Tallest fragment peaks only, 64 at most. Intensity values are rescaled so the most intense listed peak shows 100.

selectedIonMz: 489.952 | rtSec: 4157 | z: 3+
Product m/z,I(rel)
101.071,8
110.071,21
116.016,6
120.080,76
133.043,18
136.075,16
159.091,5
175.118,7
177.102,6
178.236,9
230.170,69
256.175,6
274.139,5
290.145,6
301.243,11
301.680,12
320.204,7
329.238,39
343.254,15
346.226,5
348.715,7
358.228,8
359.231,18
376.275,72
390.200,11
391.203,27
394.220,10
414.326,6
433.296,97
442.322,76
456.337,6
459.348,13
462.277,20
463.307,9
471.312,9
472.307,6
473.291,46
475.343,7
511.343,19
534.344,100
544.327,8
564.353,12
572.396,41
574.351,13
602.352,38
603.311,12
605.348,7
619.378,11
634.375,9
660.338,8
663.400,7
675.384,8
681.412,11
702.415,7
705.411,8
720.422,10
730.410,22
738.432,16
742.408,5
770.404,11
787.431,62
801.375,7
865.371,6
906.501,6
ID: [TMT6plex]-VIC[Carbamidomethyl]QGFTGK[TMT6plex]
Confidence in the match: 0.99
Explained intensity: 61%; Bonds covered: 8 of 8; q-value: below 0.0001; Protein: Succinate--CoA ligase [ADP/GDP-forming] subunit alpha, mitochondrial (SUCLG1, A0ABI7VZX1); Organism: Felis catus; Measured neutral mass: 1466.834 Da
Peak identities:
- 534.344: y3
- 433.296: y2
- 442.322: b2
- 120.080: immonium F
- 376.275: y1
- 230.170: cleaved tag
- 787.431: b5
- 329.238: b1
- 602.352: b3
- 730.410: b4
- 133.043: immonium C(cam)
- 738.432: y5
- 574.351: a3
- 301.243: a1
- 681.412: y4
- 770.404: b5-NH3
- 720.422: y5-H2O
- 101.071: immonium Q
- 702.415: a4
- 663.400: y4-H2O
- 414.326: a2

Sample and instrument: Taxonomy: Felis catus. Recorded for this sample: material: kidney cortex. Proteins were subjected to digestion with trypsin. Mass spectrometer used: Orbitrap Fusion Lumos.